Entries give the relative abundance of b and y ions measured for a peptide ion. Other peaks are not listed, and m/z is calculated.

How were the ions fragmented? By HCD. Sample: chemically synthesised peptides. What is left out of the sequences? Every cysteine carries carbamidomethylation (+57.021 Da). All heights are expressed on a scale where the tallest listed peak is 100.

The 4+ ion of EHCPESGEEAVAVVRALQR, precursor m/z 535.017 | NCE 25
175.119, 1 "y1"
267.109, 5 "b2"
327.121, 2 "b5++"
337.886, 2 "y9+++"
370.637, 2 "b6++"
371.738, 8 "y6++"
399.148, 6 "b7++"
421.272, 18 "y7++"
427.139, 11 "b3"
456.791, 73 "y8++"
463.669, 10 "b8++"
495.611, 7 "y14+++"
506.325, 64 "y9++"
528.190, 17 "b9++"
541.843, 91 "y10++"
563.709, 7 "b10++"
606.365, 100 "y11++"
624.320, 1 "y17+++"
653.235, 16 "b5"
670.886, 20 "y12++"
699.397, 21 "y13++"
740.267, 6 "b6"
742.913, 26 "y14++"
797.288, 11 "b7"
926.331, 10 "b8"
1055.373, 2 "b9"

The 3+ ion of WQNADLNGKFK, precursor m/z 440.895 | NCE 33
147.113, 74 "y1"
240.152, 5 "y4++"
294.181, 75 "y2"
297.174, 7 "y5++"
315.145, 35 "b2"
353.716, 7 "y6++"
411.229, 7 "y7++"
422.276, 14 "y3"
429.188, 15 "b3"
479.298, 100 "y4"
500.225, 14 "b4"
593.341, 92 "y5"
615.252, 21 "b5"
706.425, 36 "y6"
821.452, 32 "y7"
892.489, 17 "y8"

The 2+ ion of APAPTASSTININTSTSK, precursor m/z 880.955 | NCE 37
147.113, 19 "y1"
169.097, 100 "b2"
234.145, 36 "y2"
240.134, 32 "b3"
335.193, 35 "y3"
337.187, 4 "b4"
422.225, 37 "y4"
438.235, 10 "b5"
523.272, 31 "y5"
637.315, 53 "y6"
750.399, 25 "y7"
761.391, 6 "y15++"
864.442, 50 "y8"
977.526, 21 "y9"
1078.574, 15 "y10"
1165.606, 16 "y11"
1252.638, 21 "y12"
1323.675, 19 "y13"
1424.723, 11 "y14"
1521.776, 11 "y15"
1592.813, 6 "y16"

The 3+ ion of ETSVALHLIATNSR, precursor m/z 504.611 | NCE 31
175.119, 28 "y1"
231.098, 6 "b2"
376.194, 14 "y3"
456.257, 77 "y8++"
477.242, 37 "y4"
512.799, 32 "y9++"
548.317, 100 "y10++"
597.851, 21 "y11++"
641.367, 72 "y12++"
661.363, 57 "y6"
691.891, 14 "y13++"
774.447, 48 "y7"
911.506, 19 "y8"

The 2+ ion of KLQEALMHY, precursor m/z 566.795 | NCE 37
182.081, 4 "y1"
242.186, 8 "b2"
285.666, 1 "b5++"
319.140, 100 "y2"
370.245, 5 "b3"
446.205, 1 "y7++"
450.181, 23 "y3"
476.258, 1 "b8++"
499.287, 3 "b4"
563.265, 6 "y4"
570.325, 7 "b5"
634.302, 9 "y5"
683.409, 13 "b6"
763.344, 6 "y6"
814.449, 13 "b7"
891.403, 5 "y7"
951.508, 1 "b8"
1004.487, 7 "y8"